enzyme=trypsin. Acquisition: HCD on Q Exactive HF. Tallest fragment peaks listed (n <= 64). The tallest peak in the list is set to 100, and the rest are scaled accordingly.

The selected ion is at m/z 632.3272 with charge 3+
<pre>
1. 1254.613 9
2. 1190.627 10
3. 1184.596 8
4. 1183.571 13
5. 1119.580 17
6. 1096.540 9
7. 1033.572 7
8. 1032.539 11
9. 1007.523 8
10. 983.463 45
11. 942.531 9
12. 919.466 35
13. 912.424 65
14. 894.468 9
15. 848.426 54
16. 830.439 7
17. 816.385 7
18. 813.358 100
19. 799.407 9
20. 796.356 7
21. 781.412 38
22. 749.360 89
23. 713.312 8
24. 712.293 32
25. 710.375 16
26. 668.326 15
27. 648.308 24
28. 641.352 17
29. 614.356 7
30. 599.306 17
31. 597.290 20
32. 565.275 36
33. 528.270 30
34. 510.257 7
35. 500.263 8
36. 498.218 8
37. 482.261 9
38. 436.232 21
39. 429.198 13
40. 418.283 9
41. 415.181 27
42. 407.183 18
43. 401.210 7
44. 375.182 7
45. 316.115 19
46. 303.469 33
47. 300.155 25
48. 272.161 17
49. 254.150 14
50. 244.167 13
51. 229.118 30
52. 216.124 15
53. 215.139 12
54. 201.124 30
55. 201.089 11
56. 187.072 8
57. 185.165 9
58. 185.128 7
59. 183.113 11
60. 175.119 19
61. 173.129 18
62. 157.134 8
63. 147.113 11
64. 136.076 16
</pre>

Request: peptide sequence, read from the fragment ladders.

The precursor appears at m/z 632.3272 with charge 3+; its neutral mass is 1893.960 Da.

y series, reading in from the C-terminus, initial value water plus a proton (19.018):
y1 175.119: +156.101 = R
y3 436.232: +261.113 = perhaps F + N (order unknown)
y4 565.275: +129.043 = E
y6 813.358: +248.083 = perhaps M(+15.99) + T (order unknown)
y7 912.424: +99.066 = V
y8 983.463: +71.039 = A
y9 1096.540: +113.077 = L/I
y10 1183.571: +87.031 = S
y11 1254.613: +71.042 = A
Last y ion to MH+: 640.35 = a stretch that the mass alone does not identify

The b series goes from the N-terminus, and its starting value is a proton (1.007):
b2 229.118: +228.111 = perhaps D + L/I, or E + V, or M + P (order unknown)
b3 300.155: +71.037 = A
b4 429.198: +129.043 = E
b5 528.270: +99.072 = V
b6 641.352: +113.082 = L/I

Combined: <gap 228.111>AEVLASLAV<gap 248.083>E<gap 261.113>R. These steps give only the mass of each gap. Read L as L or I.

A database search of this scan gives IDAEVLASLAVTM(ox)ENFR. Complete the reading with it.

228.111 Da is ID, whose residues add up to 228.111.
248.083 Da is TM(ox), whose residues add up to 248.083.
261.113 Da is NF, whose residues add up to 261.111.
Peptide mass: 1893.951 Da (calculated).

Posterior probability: 99%
What each peak is:
157.134  LA-CO internal
175.119  y1
185.128  LA internal
187.072  DA internal
201.089  AE internal
201.124  a2
229.118  b2
272.161  a3
300.155  b3
316.115  DAE internal
375.182  y6-CH4SO^2
407.183  y6^2
415.181  DAEV internal
429.198  b4
436.232  y3
510.257  b5-H2O
528.270  b5
565.275  y4
641.352  b6
648.308  y5-CH4SO
749.360  y6-CH4SO
781.412  b8-H2O
813.358  y6
848.426  y7-CH4SO
912.424  y7
919.466  y8-CH4SO
983.463  y8
1096.540  y9
1119.580  y10-CH4SO
1183.571  y10
1254.613  y11